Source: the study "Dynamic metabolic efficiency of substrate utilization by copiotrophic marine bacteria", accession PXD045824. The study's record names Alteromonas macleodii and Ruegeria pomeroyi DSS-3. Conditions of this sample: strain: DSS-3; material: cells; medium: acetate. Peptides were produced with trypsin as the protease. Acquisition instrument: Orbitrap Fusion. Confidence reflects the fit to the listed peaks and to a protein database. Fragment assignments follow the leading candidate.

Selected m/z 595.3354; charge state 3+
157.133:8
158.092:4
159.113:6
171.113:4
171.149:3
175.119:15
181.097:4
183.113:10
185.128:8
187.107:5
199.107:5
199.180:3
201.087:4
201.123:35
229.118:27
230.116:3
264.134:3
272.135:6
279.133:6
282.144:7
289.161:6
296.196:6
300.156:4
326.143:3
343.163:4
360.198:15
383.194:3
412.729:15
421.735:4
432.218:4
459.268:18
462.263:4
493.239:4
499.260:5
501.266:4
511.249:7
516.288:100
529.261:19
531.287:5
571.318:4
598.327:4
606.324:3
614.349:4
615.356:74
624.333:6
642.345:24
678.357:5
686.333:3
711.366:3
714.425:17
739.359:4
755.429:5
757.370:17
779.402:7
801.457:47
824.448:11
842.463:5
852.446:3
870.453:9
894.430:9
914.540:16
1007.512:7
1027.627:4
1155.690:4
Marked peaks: y1 +R = 175.119; y2 +N = 289.161; y3 +A = 360.198; y4 +V = 459.268; y5 +G = 516.288; y6 +V = 615.356; y7 +V = 714.425; y8 +S = 801.457; y9 +I = 914.540; y10 +I = 1027.627; y12 +GA = 1155.690; b2 +VE = 229.118; b7 = 686.333; b8 +A = 757.370; b9 +I = 870.453; y1-NH3 = 158.092; y2-NH3 = 272.135; y5-NH3 = 499.260; y6-NH3 = 598.327; b8-H2O = 739.359; b9-H2O = 852.446; a2 = 201.123; a9 = 842.463; internal AI-CO = 157.133; internal SV-CO = 159.113; internal VA = 171.113; internal PT-H2O = 181.097; internal AI = 185.128; internal SV = 187.107; internal PT = 199.107; internal PTT-H2O = 282.144; internal PTT = 300.156; internal PTTTGA = 529.261
Peptide: VEPTTTGAIISVVGVANR
Conf.: very strong
Modified residues: none; Chemical formula: C77H134N22O26; Calculated mass: 1782.9840 Da; Precursor error: +0.2 ppm; Protein: Lipoprotein, putative (SPO2166, Q5LRG2); Residues: 81-98; Order not shown by the fragments: V1-E2, P3-T6